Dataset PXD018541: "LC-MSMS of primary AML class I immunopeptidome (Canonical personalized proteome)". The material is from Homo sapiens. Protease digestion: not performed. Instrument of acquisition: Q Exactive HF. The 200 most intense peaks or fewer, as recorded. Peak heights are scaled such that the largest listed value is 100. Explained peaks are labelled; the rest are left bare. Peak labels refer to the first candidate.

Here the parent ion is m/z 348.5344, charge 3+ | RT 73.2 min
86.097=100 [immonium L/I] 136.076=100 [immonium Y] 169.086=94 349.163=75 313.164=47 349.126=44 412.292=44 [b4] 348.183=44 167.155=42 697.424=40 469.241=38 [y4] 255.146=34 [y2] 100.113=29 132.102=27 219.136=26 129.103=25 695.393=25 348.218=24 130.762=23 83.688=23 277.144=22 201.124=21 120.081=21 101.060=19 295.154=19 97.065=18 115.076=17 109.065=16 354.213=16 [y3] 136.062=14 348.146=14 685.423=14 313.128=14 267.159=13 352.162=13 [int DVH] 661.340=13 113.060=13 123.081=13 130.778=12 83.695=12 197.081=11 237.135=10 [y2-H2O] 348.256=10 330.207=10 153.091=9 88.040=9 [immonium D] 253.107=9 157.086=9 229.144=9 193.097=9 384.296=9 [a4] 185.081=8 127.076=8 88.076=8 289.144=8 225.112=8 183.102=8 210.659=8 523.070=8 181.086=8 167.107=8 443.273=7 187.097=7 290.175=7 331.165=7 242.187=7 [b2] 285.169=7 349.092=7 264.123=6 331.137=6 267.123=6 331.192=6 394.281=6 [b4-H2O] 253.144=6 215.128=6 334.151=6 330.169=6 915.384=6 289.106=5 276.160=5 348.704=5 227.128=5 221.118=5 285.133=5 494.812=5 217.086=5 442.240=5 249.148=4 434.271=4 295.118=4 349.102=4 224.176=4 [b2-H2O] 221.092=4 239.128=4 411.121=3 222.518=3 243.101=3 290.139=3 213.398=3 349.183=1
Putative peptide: KLLGYDVHV
Confidence: 99%
Modifications: none; Elemental formula: C49H78N12O13; Mass error: +0.2 ppm; Backbone bonds with an ion: 5 of 8; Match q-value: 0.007; Source protein: Caspase-2 (CASP2, P42575); Residues: 234-242; Measured neutral mass: 1042.581 Da; Order not fixed by the main ion series: K1-L2, L3-G4, H8-V9